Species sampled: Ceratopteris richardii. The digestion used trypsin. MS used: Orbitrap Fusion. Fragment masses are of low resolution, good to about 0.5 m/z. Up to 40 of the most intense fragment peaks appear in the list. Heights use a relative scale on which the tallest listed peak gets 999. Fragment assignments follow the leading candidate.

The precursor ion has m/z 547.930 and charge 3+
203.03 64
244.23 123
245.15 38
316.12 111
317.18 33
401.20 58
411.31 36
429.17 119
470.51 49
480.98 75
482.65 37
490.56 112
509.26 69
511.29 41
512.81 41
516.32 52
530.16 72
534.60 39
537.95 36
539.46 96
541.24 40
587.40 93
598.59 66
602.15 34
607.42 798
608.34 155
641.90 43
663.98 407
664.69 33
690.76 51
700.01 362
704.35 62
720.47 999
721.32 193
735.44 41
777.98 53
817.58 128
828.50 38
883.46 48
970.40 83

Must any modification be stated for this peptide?
The answer is no.

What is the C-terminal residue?
It is lysine (K).

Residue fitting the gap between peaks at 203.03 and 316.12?
Between the peaks lies a gap of 113.09, matching leucine or isoleucine (L/I), for which the residue mass is 113.08.

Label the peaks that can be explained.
{"203.03": "b2", "244.23": "y2", "316.12": "b3", "411.31": "b4-H2O", "429.17": "b4", "490.56": "y9 2+", "602.15": "y6", "607.42": "y11 2+", "663.98": "y12 2+", "700.01": "b13 2+", "720.47": "y13 2+", "777.98": "y14 2+"}

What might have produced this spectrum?
SDLLPHFETDAGDPK [very strong]